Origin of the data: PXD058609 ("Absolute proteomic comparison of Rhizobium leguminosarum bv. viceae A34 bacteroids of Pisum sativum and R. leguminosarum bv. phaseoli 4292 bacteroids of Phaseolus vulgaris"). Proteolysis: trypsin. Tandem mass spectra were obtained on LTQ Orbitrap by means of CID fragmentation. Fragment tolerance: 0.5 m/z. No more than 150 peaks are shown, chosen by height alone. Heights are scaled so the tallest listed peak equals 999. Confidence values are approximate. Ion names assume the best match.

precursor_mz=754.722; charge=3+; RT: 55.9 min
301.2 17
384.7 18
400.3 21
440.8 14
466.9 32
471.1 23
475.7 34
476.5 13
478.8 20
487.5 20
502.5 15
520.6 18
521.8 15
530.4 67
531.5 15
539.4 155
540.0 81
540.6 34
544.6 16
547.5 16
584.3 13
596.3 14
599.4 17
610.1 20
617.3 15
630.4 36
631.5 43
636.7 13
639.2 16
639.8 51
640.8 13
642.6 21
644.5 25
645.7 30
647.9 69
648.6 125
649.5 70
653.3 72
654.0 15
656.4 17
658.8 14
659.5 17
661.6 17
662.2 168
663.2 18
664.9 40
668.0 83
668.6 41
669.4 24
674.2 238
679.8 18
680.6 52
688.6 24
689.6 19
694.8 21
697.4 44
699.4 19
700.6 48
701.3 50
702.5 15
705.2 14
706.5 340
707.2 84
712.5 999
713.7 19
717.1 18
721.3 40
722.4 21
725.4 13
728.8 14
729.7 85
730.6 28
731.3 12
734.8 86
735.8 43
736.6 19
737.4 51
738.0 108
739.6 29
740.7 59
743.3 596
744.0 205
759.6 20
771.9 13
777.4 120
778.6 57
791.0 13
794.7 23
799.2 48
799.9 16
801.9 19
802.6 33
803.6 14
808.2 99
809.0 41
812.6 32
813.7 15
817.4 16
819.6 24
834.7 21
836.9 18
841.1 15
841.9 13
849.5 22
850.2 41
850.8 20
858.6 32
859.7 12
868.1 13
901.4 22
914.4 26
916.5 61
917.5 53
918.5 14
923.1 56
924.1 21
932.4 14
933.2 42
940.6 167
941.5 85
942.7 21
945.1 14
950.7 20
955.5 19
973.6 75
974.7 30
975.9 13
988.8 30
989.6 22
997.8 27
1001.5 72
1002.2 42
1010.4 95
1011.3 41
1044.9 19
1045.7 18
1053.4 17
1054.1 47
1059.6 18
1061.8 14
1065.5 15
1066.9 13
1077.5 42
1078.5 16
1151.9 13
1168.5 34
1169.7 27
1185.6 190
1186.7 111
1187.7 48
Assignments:
m/z 648.6: y5
m/z 777.4: y6
m/z 940.6: y7
m/z 674.2: y11^2
m/z 916.5: b8
m/z 973.6: b9
m/z 1185.6: b11
m/z 662.2: b12^2
m/z 743.3: b13^2
m/z 808.2: b14^2
m/z 1010.4: b17^2
m/z 706.5: b18^3
m/z 630.4: y5-H2O
m/z 539.4: y8^2 or b14^3
m/z 734.8: b13-H2O^2 or b13-NH3^2
m/z 778.6: y6 iso1
m/z 941.5: y7 iso1
m/z 974.7: b9 iso1
m/z 1186.7: b11 iso1
Possible sequences:
1. RLFLSANNGPDHYETFRPK (confidence 99%)
Monoisotopic mass: 2261.1341 Da; Bonds covered: 8 of 18; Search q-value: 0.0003; Taxon: Rhizobium leguminosarum; Order taken from the database: R1-N8, P10-D11, T15-R17